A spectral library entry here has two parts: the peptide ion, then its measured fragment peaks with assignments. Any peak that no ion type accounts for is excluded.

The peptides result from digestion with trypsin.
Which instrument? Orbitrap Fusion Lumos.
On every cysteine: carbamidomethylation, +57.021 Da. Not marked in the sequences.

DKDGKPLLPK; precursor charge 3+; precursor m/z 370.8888
{978.597, 2} <y9-NH3>;
{867.529, 3} <y8>;
{867.495, 2} <b8>;
{839.496, 4} <a8>;
{754.410, 4} <b7>;
{726.413, 4} <a7>;
{567.386, 32} <y5>;
{544.273, 7} <b5>;
{470.333, 7} <y4>;
{429.244, 5} <int KDGK>;
{416.177, 2} <b4>;
{398.203, 1} <int DGKP>;
{359.155, 9} <b3>;
{357.249, 14} <y3>;
{341.144, 5} <b3-H2O>;
{324.227, 13} <int PLL>;
{301.151, 4} <int KDG>;
{244.165, 67} <y2>;
{244.131, 5} <b2>;
{227.139, 2} <y2-NH3>;
{227.101, 2} <b2-NH3>;
{226.155, 13} <y2-H2O>;
{226.118, 14} <b2-H2O>;
{211.144, 25} <int PL>;
{186.123, 7} <int GK>;
{183.149, 16} <int PL-CO>;
{147.113, 19} <y1>;
{130.086, 10} <y1-NH3>;
{129.102, 100} <y1-H2O>;
{101.107, 2} <imm(K)>
Estimated probability: 99%

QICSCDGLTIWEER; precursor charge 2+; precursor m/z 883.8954
{1525.637, 71} <y12>;
{1508.612, 8} <y12-NH3>;
{1365.606, 60} <y11>;
{1278.577, 37} <y10>;
{1118.545, 45} <y9>;
{1003.519, 100} <y8>;
{946.500, 14} <y7>;
{833.414, 63} <y6>;
{746.258, 8} <b6-H2O>;
{732.367, 33} <y5>;
{619.283, 73} <y4>;
{602.255, 11} <y4-NH3>;
{523.126, 8} <int CSCD>;
{433.204, 23} <y3>;
{402.181, 7} <b3>;
{385.153, 32} <b3-NH3>;
{384.168, 12} <b3-H2O>;
{333.085, 8} <int CDG>;
{304.161, 40} <y2>;
{259.092, 27} <int EE>;
{248.069, 11} <int CS>;
{242.150, 17} <b2>;
{225.122, 8} <b2-NH3>;
{224.139, 20} <b2-H2O>;
{220.075, 9} <int CS-CO>;
{214.155, 76} <a2>;
{175.119, 36} <y1>;
{133.043, 39} <imm(C(cam))>
Estimated probability: 99%